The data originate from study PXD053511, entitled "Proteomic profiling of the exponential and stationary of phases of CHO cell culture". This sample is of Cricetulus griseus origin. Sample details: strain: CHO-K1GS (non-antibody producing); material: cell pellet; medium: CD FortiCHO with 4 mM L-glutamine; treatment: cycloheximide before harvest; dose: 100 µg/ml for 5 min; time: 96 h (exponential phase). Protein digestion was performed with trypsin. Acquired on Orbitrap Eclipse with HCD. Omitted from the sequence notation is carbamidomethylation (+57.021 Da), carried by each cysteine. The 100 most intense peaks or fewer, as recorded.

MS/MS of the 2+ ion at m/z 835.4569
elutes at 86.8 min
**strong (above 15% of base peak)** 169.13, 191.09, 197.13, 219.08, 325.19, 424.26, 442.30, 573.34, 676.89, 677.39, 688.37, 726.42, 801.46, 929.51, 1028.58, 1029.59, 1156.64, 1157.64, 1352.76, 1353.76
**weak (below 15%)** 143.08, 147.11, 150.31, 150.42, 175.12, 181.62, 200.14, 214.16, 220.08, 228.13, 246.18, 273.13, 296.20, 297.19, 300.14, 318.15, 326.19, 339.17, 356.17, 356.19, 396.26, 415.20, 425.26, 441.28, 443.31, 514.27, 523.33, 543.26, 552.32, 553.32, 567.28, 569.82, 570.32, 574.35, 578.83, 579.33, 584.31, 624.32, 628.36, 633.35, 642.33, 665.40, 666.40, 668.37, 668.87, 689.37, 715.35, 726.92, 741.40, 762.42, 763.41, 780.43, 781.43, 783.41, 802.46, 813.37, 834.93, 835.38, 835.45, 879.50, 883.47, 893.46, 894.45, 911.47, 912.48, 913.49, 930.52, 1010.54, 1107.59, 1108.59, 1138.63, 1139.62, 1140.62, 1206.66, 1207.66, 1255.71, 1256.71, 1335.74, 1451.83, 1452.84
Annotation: y12++ 676.89; y12 1352.76; b2 219.08; y12++ iso1 677.39; y9 1028.58; y12 iso1 1353.76; int PVQ 325.19; y8 929.51; y10 1156.64; y4 442.30; a2 191.09; y5 573.34; y7 801.46; int VP-CO 169.13; y13++ 726.42; y6 688.37; int VP 197.13; int VPVQ 424.26; y10 iso1 1157.64; y9 iso1 1029.59; b3 318.15; y8 iso1 930.52; y13++ iso1 726.92; y10-H2O++ 569.82; y11 1255.71; y12-NH3++ 668.37; y10-NH3 1139.62; int PVQVQ 552.32; y2 246.18; y1 147.11; y10++ 578.83; int VQ 228.13; int PVQVQL 665.40; y7 iso1 802.46; b4 415.20; y10-H2O++ iso1 570.32; y11 iso1 1256.71; prec++ 835.45; y12-NH3++ iso1 668.87; b6 642.33; y5 iso1 574.35; int VPV 296.20; y4 iso1 443.31; y6 iso1 689.37; b7 741.40; int PVQ iso1 326.19; b2 iso1 220.08; y10-NH3 iso1 1140.62; int VQ-CO 200.14; y13 1451.83; int QVQ 356.19; b6-H2O 624.32; y10-H2O 1138.63; y11++ 628.36; y10++ iso1 579.33; b5 514.27; y12-NH3 1335.74; int VPVQ iso1 425.26; int PVQVQ iso1 553.32; y13 iso1 1452.84; b3-H2O 300.14; int PVQVQL iso1 666.40
Candidate: SMVPVQVQLDMPVVK
How sure: confident
Other possibilities: none found
Calculated monoisotopic mass: 1668.8943 Da; Share of listed intensity explained: 88%; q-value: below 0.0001